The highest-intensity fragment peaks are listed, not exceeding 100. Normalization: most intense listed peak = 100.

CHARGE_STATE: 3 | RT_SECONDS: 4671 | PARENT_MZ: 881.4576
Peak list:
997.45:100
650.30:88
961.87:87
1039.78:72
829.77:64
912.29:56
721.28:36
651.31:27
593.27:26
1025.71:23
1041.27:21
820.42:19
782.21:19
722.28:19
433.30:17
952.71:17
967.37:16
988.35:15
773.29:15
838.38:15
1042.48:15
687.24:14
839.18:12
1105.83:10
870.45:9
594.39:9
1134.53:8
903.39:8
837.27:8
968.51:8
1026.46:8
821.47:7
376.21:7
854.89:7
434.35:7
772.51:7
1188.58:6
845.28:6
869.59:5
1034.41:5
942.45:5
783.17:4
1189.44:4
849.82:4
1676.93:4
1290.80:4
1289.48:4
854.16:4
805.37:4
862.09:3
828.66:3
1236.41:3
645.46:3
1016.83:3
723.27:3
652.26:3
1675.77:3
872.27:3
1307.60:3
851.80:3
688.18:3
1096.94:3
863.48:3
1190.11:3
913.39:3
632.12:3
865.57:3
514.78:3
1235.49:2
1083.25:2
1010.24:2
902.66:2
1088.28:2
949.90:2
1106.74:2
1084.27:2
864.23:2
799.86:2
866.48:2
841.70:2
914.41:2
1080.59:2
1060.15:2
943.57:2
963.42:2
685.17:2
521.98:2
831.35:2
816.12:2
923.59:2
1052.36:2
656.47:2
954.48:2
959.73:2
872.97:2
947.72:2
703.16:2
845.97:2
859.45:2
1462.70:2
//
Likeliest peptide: [+229.1629]-PGSSEPSAVFTGDTLFVAGC[+57.0215]GK[+229.1629]
ID confidence: 99%
Mods: a TMT 6/10/11-plex tag on the N-terminus, carbamidomethylation on C20 and a TMT 6/10/11-plex tag on K22 | Calculated monoisotopic mass: 2641.3463 Da | Explained intensity: 65% | Order not shown by the fragments: P1-E5, P6-A8, V9-F10, G12-T14
Explained peaks:
- 376.21: y1
- 433.30: y2
- 593.27: y3
- 650.30: y4
- 721.28: y5
- 820.42: y6
- 967.37: y7
- 1080.59: y8
- 687.24: b5
- 942.45: b8
- 1188.58: b10
- 1289.48: b11
- 645.46: b11^2
- 782.21: b14^2
- 1675.77: b15
- 838.38: b15^2
- 912.29: b16^2
- 961.87: b17^2
- 997.45: b18^2
- 1025.71: b19^2
- 1105.83: b20^2
- 1134.53: b21^2
- 952.71: b17-H2O^2
- 773.29: b14-H2O^2 or b14-NH3^2
- 988.35: b18-H2O^2 or b18-NH3^2
- 434.35: y2 13C
- 594.39: y3 13C
- 651.31: y4 13C
- 688.18: b5 13C
- 722.28: y5 13C
- 821.47: y6 13C
- 943.57: b8 13C
- 968.51: y7 13C
- 1189.44: b10 13C
- 1676.93: b15 13C

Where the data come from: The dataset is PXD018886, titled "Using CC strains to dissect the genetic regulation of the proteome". Organism(s): Mus musculus. Conditions of this sample: material: liver; strain: Collaborative Cross inbred strains (mixed); mixed: 10 Collaborative Cross mice of both sexes plus pooled reference channel. Digestion protease: trypsin. Acquisition: CID on Orbitrap Fusion Lumos. MS2 resolution: low (0.5 m/z tolerance).